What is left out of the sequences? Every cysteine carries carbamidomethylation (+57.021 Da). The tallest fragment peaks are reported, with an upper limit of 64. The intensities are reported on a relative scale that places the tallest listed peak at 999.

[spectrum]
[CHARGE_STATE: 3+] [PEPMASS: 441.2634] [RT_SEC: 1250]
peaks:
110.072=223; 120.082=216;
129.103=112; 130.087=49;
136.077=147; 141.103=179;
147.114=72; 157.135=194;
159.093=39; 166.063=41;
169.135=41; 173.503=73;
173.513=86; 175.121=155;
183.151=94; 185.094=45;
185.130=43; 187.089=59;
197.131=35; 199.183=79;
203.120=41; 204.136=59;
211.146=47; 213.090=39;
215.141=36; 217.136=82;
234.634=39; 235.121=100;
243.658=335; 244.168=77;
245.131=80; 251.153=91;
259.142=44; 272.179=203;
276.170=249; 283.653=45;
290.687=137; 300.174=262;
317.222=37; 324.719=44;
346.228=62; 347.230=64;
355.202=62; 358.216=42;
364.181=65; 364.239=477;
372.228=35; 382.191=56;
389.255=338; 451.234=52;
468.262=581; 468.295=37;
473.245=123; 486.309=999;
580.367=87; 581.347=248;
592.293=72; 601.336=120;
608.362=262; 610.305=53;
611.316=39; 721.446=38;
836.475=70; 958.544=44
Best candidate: LIHPFIDPLTR
Confidence: firm, 99%
Alternative assignments: none
PTMs: none | Elemental formula: C63H100N16O15 | Precursor error: +9.8 ppm | Backbone bonds with an ion: 7 of 10 | Source protein: Phosphatidylinositol transfer protein PDR16 (PDR16, P53860) | Location: 255-265 | Taxon: Saccharomyces cerevisiae | Measured neutral mass: 1320.768 Da | Stretches of unproven order: L1-H3, P4-F5
Fragment assignments:
* 110.072 = H immonium
* 120.082 = F immonium
* 175.121 = y1
* 183.151 = int. PL-28
* 185.094 = int. DP-28
* 197.131 = int. LT-18
* 199.183 = a2
* 211.146 = int. PL
* 213.090 = int. DP
* 215.141 = int. LT
* 217.136 = int. PF-28
* 235.121 = int. HP
* 243.658 = y4^2
* 245.131 = int. PF
* 251.153 = int. IH
* 259.142 = y2-17
* 276.170 = y2
* 346.228 = b3-18
* 358.216 = int. PFI
* 364.239 = b3
* 372.228 = y3-17
* 382.191 = int. HPF
* 389.255 = y3
* 468.295 = y4-18
* 473.245 = int. PFID
* 486.309 = y4
* 580.367 = a5
* 601.336 = y5
* 608.362 = b5
* 721.446 = b6
* 836.475 = b7
* 958.544 = y8

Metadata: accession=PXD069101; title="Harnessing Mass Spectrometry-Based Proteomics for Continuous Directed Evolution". Taxonomy: Saccharomyces cerevisiae. The sample: method: nano C18 LC, Orbitrap Fusion DDA, label-free. Digested with trypsin. Precursor fragmentation: HCD.